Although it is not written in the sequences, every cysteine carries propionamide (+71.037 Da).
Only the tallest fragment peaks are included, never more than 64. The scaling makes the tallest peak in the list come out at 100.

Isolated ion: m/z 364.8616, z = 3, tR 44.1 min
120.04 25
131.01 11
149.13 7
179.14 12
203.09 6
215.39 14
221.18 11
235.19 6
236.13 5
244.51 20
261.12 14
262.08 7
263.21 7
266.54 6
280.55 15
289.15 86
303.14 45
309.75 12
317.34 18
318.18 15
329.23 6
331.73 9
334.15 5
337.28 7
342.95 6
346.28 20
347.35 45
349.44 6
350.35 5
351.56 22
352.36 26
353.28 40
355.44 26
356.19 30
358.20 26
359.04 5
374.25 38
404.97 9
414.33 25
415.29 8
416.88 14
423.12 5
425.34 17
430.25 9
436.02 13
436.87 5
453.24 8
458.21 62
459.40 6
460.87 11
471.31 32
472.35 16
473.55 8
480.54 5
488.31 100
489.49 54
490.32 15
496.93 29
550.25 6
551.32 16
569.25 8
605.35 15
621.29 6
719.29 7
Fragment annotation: 261.12 -> y2, 374.25 -> y3, 488.31 -> y4, 425.34 -> y7(2+), 458.21 -> b4, 605.35 -> b5, 303.14 -> b5(2+), 719.29 -> b6, 356.19 -> y3-18, 120.04 -> imm(F), 459.40 -> b4 iso1
Top candidate: DKDVFNINK [very strong, 99%]
Modified residues: none; Explained intensity: 31%; Backbone bonds with an ion: 5 of 8; Protein match: Elongation factor G (EF-G) (fusA1, Q18CA6); Precursor neutral mass: 1091.563 Da; Residues the ladder does not order: D1-K2, D3-V4, N8-K9

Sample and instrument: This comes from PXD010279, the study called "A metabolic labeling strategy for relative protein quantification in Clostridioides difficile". Sample organism: Clostridioides difficile 630. Recorded for this sample: strain: 630Δerm; material: cells; extract: cytosolic protein fraction; medium: brain heart infusion (BHI) complex medium; time: late exponential phase; internal standard: 15N-labelled cells grown on 15N-CDCM. Proteolysis: trypsin. MS instrument: LTQ Orbitrap Velos | fragmentation: CID. The fragment scans are low resolution (about ±0.5 m/z).